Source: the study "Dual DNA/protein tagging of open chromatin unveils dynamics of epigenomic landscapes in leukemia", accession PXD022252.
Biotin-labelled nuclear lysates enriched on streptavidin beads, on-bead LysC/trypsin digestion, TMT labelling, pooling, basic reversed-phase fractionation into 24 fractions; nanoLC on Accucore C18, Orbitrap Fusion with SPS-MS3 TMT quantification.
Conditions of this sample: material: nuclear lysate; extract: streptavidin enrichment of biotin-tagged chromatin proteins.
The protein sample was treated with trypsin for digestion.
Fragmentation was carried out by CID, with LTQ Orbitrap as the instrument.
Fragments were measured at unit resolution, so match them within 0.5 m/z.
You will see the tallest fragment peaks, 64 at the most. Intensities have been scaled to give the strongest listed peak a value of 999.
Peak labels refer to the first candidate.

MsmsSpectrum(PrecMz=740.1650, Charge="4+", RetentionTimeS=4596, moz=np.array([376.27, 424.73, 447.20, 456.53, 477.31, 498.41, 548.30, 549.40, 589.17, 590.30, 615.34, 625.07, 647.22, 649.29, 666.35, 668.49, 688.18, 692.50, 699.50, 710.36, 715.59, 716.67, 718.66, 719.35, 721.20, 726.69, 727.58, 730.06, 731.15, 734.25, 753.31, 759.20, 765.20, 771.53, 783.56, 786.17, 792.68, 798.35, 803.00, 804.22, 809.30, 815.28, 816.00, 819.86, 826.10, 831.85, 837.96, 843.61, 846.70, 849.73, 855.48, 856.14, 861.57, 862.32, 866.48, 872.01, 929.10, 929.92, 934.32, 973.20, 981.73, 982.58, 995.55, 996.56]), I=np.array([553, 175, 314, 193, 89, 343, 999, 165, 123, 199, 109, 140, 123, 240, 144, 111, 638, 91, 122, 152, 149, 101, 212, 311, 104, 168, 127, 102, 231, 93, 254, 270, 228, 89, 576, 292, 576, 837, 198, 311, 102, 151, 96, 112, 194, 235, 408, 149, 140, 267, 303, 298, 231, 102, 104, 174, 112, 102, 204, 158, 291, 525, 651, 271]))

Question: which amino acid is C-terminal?
Lysine, K.

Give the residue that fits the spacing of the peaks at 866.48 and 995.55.
The interval measures 129.07 and matches glutamate (E), residue mass 129.04.

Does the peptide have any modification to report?
Yes, it has a TMT 6/10/11-plex tag on the N-terminus and a TMT 6/10/11-plex tag on K24.

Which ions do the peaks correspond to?
y1 +K(tmt) = 376.27; y2 +A = 447.20; y3 +T = 548.30; y13^2 = 803.00; b4 = 666.35; b6 +SL = 866.48; b7 +E = 995.55; b13^2 = 792.68; b13-H2O^2 = 783.56; y3 iso1 = 549.40; b7 iso1 = 996.56

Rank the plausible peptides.
(tmt)-ILPISLEPSSSTEPTQSNLSVTAK(tmt) (confidence 99%)

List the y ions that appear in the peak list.
y1, y2, y3 and y13.

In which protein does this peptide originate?
Probable RNA-binding protein 18 (RBM18, Q96H35), residues 119 to 142.

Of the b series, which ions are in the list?
b4, b6, b7 and b13.

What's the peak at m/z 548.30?
m/z: 548.30 | Ion: y3 | Description: the last 3 residues (TAK), charge 1+